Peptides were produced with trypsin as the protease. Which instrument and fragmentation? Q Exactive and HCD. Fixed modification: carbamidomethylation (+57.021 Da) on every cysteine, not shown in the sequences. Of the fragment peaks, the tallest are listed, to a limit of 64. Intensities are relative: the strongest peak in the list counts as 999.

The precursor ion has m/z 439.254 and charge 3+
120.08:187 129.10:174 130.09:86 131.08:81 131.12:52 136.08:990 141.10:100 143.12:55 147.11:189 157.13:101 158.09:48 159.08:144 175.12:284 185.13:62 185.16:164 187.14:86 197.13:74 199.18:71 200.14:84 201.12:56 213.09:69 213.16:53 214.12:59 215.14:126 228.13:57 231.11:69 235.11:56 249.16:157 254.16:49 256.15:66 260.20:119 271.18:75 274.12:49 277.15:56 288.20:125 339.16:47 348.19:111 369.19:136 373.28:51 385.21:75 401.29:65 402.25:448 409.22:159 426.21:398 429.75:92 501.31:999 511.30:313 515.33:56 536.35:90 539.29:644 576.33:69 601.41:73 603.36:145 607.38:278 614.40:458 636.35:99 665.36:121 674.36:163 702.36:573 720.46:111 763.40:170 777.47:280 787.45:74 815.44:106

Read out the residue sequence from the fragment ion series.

The precursor ion at m/z 439.254 carries charge 3+, so its neutral mass is 1314.740 Da.

The y ladder begins at 19.018 (water plus a proton) and is read from the C-terminus:
y1 175.12: +156.10 = R
y2 288.20: +113.08 = L/I
y3 402.25: +114.05 = N
y4 501.31: +99.06 = V
y5 614.40: +113.09 = L/I
MH+ minus the last y ion: 701.35 = an open gap

b series, read from the N-terminus, beginning at a proton (1.007):
b2 254.16: +253.15 = a gap that could be P + R
b3 369.19: +115.03 = D
b4 426.21: +57.02 = G
b5 539.29: +113.08 = L/I
b6 702.36: +163.07 = Y
b7 815.44: +113.08 = L/I

The steps fix {253.15}DGLYLVNLR, where a mass stands for residues that they leave open. L = Leu or Ile.

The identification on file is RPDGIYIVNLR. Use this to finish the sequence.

253.15: RP, 253.154 by calculation
Peptide mass: 1314.741 Da (calculated).

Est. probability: 99%
Annotation: 136.08 = immonium Y; 158.09 = y1-17; 175.12 = y1; 185.16 = internal IV-28; 200.14 = internal NL-28; 213.09 = internal PD; 213.16 = internal IV; 214.12 = internal VN; 228.13 = internal NL; 249.16 = internal IY-28; 254.16 = b2; 271.18 = y2-17; 277.15 = internal IY; 288.20 = y2; 369.19 = b3; 402.25 = y3; 426.21 = b4; 501.31 = y4; 511.30 = a5; 539.29 = b5; 614.40 = y5; 674.36 = a6; 702.36 = b6; 787.45 = a7; 815.44 = b7